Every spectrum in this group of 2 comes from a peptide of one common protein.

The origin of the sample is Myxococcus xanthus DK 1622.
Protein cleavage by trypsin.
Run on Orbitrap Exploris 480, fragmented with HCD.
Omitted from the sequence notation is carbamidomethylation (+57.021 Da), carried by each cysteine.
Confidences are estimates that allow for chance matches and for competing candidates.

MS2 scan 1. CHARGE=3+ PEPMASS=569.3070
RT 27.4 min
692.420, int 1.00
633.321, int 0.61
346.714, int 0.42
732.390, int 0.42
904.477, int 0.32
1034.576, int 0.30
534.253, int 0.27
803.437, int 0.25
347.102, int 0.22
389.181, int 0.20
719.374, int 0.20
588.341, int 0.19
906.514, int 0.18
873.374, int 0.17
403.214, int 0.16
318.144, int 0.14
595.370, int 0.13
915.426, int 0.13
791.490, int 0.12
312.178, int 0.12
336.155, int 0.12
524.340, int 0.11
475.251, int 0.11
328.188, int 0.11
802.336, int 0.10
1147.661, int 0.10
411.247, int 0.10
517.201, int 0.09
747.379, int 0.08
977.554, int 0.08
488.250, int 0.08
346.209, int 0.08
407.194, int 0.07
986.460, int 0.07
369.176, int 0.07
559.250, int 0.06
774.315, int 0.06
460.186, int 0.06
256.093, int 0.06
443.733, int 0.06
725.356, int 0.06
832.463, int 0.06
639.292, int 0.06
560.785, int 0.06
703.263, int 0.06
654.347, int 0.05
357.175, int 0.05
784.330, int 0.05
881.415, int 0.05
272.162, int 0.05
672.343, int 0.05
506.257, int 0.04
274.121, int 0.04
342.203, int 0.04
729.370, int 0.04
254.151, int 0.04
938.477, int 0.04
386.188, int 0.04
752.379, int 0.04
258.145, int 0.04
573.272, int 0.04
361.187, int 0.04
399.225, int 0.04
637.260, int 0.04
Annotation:
312.178 → y2
411.247 → y3
595.370 → y5
692.420 → y6
346.714 → y6^2+
791.490 → y7
906.514 → y8
977.554 → y9
1034.576 → y10
1147.661 → y11
654.347 → y12^2+
747.379 → y14^2+
328.188 → b3
399.225 → b4
559.250 → b5
672.343 → b6
915.426 → b9
347.102 → internal-DAC
357.175 → internal-LGAD
460.186 → internal-DACL
Proposed sequence: LVDACLGADVPALVHR [high]
Another precursor seems to contribute: VDHDSTFALMLEAQK (3+), giving y3 346.209, y4 475.251, y6 719.374, b7 802.336, y7 832.463, b8 873.374, b9 986.460

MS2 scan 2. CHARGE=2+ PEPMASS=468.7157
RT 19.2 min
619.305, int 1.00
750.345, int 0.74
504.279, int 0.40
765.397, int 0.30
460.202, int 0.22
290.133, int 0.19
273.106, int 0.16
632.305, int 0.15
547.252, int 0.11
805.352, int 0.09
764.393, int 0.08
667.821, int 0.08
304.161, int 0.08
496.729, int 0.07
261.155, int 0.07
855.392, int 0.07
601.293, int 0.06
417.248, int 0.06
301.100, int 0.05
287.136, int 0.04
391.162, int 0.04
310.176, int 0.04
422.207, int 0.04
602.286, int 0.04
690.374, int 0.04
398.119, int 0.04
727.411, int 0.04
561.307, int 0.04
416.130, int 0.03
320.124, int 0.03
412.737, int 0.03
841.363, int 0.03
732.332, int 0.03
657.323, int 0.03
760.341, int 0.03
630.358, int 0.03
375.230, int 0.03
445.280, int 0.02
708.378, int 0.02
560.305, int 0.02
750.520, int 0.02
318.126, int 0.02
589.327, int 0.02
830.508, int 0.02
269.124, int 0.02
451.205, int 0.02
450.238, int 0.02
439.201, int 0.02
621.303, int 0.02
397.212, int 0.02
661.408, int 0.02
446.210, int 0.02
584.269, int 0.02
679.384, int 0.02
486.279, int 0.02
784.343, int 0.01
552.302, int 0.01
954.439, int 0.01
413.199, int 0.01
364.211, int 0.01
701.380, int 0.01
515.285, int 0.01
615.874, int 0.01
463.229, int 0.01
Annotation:
304.161 → y2
417.248 → y3
504.279 → y4
619.305 → y5
750.345 → y6
318.126 → b2
287.136 → y2-NH3
601.293 → y5-H2O
602.286 → y5-NH3
732.332 → y6-H2O
290.133 → a2
460.202 → p-NH3^2+
Proposed sequence: WMDSIER [high]

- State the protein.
  Uncharacterized protein (MXAN_6649, Q1CXV7).

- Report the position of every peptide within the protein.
  LVDACLGADVPALVHR (30-45), WMDSIER (77-83).

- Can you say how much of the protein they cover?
  They cover 23 of 129 residues (18%).